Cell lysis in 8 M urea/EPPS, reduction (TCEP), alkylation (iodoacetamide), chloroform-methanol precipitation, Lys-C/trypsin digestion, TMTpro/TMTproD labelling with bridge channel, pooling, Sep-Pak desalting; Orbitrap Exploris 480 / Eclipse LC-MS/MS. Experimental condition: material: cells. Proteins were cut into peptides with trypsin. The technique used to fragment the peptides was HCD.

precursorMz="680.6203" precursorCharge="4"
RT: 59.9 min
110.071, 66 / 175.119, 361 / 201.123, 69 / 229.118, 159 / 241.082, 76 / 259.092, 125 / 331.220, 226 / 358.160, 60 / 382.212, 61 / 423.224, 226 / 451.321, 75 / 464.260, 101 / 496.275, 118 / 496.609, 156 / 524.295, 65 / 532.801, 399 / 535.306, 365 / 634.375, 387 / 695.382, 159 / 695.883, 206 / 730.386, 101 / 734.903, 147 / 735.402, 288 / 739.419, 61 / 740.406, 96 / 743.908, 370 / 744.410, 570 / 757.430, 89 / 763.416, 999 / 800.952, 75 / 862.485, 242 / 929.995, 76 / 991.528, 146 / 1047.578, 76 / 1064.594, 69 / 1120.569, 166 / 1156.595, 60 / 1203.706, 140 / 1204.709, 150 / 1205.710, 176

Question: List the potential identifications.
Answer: (+304.21)-TEVEVEELPPIDHGIPITDRR
Chance of being right: 0.99

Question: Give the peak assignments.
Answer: H immonium = 110.071 | y1 = 175.119 | int(EV-CO) = 201.123 | int(EV) = 229.118 | int(EE-H2O) = 241.082 | int(EE) = 259.092 | y2 = 331.220 | int(EVE) = 358.160 | int(PPID) = 423.224 | y13+++ = 496.275 | y13+++ M+1 = 496.609 | y9++ = 532.801 | b2 = 535.306 | b3 = 634.375 | y12++ = 695.382 | y12++ M+1 = 695.883 | y13-H2O++ = 734.903 | y13-NH3++ = 735.402 | y6-H2O = 739.419 | y6-NH3 = 740.406 | y13++ = 743.908 | y13++ M+1 = 744.410 | y6 = 757.430 | b4 = 763.416 | b5 = 862.485 | b6 = 991.528 | y9-NH3 = 1047.578 | y9 = 1064.594 | b7 = 1120.569

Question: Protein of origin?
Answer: Protein IMPACT (IMPACT, Q9P2X3), residues 163 to 183.

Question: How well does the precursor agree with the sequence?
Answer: The theoretical m/z is 680.6201, which gives an error of +0.3 ppm.